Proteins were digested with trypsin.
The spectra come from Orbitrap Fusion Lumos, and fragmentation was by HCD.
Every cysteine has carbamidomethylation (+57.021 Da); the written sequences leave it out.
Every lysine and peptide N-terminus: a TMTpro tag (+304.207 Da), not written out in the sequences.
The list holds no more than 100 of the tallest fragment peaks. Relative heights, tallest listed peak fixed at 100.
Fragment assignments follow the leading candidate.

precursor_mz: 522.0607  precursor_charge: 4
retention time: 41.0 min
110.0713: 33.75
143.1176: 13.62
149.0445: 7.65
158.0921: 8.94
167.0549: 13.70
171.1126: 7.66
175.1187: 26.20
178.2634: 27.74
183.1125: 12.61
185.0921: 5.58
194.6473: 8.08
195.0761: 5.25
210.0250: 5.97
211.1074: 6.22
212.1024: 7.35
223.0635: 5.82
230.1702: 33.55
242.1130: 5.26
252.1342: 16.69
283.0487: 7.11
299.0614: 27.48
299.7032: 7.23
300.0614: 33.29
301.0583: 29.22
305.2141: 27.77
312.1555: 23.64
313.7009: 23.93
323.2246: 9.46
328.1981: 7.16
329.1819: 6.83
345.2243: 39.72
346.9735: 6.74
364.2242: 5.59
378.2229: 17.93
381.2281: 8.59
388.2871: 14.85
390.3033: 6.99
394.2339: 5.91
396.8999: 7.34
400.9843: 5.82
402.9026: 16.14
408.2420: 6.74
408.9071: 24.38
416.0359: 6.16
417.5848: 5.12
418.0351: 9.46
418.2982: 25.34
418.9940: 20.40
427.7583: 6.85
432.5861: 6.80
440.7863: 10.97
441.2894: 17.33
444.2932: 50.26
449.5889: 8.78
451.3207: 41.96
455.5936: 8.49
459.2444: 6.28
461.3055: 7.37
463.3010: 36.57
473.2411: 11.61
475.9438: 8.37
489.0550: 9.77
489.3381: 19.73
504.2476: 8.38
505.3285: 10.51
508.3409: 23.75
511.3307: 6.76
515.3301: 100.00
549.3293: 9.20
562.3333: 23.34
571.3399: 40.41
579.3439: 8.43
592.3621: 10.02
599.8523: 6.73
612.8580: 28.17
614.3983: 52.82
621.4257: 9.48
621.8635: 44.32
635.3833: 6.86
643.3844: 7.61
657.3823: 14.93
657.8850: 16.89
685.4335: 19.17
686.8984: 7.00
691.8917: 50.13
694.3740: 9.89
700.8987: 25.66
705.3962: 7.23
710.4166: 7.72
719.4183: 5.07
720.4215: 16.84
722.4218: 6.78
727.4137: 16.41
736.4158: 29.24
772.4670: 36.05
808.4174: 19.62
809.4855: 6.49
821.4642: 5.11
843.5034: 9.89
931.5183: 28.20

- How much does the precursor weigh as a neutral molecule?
  Neutral mass: 2084.214 Da; formula: (m/z − 1.00728) × 4.

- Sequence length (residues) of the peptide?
  A total of 15 residues.

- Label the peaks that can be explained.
  175.1187 is y1 +R; 345.2243 is y3 +GL; 444.2932 is y4 +V; 515.3301 is y5 +A; 614.3983 is y6 +V; 685.4335 is y7 +A; 772.4670 is y8 +S; 843.5034 is y9 +A; 463.3010 is b3++ +TSK; 571.3399 is b5++ +DT; 621.8635 is b6++ +T; 657.3823 is b7++ +A; 700.8987 is b8++ +S; 736.4158 is b9++ +A; 821.4642 is b11++ +VA; 158.0921 is y1-NH3; 328.1981 is y3-NH3; 378.2229 is y8-NH3++; 562.3333 is b5-H2O++; 612.8580 is b6-H2O++; 691.8917 is b8-H2O++; 727.4137 is b9-H2O++; 143.1176 is int. AV-CO; 171.1126 is int. AV; 329.1819 is int. ASAV; 305.2141 is cleaved tag; 657.8850 is b7++ isotope

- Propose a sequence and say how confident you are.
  {"TSKDTTASAVAVGLR": "near certain"}

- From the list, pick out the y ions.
  y1, y3, y4, y5, y6, y7, y8 and y9.

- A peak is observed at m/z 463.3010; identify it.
  The ion at m/z 463.3010 is b3++, corresponding to the first 3 residues (TSK), charge 2+.